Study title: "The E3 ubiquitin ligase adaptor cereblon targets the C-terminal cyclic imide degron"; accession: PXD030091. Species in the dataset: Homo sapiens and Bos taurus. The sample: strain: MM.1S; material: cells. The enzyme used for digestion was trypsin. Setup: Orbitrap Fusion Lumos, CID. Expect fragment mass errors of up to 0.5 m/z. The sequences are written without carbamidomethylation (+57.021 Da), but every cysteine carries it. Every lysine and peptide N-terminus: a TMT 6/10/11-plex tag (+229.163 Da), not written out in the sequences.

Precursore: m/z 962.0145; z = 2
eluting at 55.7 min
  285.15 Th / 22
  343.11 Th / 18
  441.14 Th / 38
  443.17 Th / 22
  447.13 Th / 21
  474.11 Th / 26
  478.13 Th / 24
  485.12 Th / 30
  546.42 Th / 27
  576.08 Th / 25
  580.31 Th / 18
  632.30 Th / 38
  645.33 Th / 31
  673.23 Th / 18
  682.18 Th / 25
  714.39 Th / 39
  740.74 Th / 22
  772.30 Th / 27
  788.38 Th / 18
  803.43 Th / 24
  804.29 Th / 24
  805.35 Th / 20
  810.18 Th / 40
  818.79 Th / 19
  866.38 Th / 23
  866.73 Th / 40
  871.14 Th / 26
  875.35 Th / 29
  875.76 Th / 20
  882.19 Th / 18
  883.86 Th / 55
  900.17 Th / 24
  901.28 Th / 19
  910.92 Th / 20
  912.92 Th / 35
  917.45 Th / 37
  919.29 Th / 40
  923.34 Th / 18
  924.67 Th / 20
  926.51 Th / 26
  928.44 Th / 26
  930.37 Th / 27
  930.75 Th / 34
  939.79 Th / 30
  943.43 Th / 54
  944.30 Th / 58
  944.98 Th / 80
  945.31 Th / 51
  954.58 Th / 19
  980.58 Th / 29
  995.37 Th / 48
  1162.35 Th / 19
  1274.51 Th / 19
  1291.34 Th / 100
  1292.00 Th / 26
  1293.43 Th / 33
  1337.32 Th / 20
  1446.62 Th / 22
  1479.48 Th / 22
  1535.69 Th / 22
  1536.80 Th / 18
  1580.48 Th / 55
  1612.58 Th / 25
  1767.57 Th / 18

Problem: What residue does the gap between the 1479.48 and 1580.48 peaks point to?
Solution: The gap amounts to 101.00; the matching residue is threonine (T) at residue mass 101.05.

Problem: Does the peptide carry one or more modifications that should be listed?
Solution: No, nothing to report.

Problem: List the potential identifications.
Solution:
1. LTTSPAQNAQQLHER | 0.98

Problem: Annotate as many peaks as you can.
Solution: b1 343.11, y3 441.14, b4 632.30, y5 682.18, a6 772.30, y6 810.18, b7 928.44, y8 995.37, y11-NH3 1274.51, y11 1291.34, y13 1479.48, y14 1580.48